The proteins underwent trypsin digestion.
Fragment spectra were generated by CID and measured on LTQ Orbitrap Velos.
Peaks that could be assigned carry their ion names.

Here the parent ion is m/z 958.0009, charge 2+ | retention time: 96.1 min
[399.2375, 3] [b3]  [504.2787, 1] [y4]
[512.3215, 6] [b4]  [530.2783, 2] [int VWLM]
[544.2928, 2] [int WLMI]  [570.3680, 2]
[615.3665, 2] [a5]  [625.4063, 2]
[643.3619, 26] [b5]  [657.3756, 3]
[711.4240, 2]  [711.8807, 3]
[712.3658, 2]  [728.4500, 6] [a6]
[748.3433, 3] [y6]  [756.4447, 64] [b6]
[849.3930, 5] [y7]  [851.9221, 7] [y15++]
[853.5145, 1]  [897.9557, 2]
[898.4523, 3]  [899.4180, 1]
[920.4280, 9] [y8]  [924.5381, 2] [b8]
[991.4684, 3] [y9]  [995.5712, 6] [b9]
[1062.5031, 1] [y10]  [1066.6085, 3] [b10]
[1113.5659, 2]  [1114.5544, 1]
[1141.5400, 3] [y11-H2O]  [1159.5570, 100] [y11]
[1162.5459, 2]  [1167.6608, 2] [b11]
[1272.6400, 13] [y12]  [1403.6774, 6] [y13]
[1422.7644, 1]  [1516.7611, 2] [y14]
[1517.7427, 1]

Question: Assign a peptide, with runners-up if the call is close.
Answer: IVWLMIPAAATDETIDR (99%)